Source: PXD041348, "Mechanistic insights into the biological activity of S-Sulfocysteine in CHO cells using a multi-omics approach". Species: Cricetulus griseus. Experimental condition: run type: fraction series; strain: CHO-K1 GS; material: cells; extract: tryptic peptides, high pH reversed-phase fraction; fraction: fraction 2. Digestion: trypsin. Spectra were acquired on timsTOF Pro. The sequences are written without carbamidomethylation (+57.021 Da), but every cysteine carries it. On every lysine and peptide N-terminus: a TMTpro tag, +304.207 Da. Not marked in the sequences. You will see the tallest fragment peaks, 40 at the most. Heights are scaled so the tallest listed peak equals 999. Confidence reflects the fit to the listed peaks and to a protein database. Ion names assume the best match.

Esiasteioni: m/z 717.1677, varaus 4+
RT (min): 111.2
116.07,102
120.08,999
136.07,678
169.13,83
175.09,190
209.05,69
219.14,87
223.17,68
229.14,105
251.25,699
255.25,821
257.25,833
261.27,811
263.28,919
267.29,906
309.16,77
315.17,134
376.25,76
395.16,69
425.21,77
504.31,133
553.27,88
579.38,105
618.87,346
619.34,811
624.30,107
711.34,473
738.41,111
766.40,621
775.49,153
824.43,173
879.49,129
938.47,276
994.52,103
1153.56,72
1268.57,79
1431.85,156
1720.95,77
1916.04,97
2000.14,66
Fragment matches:
579.38 y2
775.49 y4
618.87 b6²⁺
1720.95 b10
Shortlist:
- EAGELKPEEEITVGPVQK (confidence 0.60)
Precursor neutral mass: 2864.642 Da